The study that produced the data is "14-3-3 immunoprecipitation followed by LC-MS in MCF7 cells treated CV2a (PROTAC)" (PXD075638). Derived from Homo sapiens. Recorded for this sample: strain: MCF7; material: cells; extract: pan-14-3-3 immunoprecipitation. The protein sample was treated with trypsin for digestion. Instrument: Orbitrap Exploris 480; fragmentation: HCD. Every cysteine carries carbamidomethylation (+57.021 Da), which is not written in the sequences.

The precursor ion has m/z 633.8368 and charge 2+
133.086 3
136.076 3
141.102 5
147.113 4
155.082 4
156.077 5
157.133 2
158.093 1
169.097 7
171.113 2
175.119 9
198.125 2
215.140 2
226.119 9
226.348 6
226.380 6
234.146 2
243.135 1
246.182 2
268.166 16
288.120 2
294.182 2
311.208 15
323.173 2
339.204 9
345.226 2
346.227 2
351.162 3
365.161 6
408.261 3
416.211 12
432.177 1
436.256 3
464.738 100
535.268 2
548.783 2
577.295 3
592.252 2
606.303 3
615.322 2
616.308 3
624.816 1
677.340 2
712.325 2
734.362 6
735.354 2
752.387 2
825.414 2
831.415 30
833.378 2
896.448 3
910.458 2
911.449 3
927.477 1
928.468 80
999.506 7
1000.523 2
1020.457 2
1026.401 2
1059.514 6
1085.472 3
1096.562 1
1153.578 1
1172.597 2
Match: LGPAPPGAASICR
Est. probability: 0.99
Modified residues: only the fixed ones
Calculated mass: 1265.6550 Da
Share of listed intensity explained: 78%
Bond coverage: 10 of 12
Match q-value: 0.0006
Taxon: Homo sapiens
Order not fixed by the main ion series: S10-C12
Assigned peaks: {"y1 +R": 175.119, "y4 +SIC": 535.268, "y5 +A": 606.303, "y6 +A": 677.340, "y7 +G": 734.362, "y8 +P": 831.415, "y8++": 416.211, "y9 +P": 928.468, "y9++": 464.738, "y10 +A": 999.506, "y11 +P": 1096.562, "y11++": 548.783, "y12 +G": 1153.578, "y12++": 577.295, "b2 +LG": 171.113, "b3 +P": 268.166, "b4 +A": 339.204, "b5 +P": 436.256, "y1-NH3": 158.093, "y9-H2O": 910.458, "y9-NH3": 911.449, "a4": 311.208, "a5": 408.261, "int PA-CO": 141.102, "int GP": 155.082, "int PA": 169.097, "int GPA": 226.119, "int GPAP": 323.173}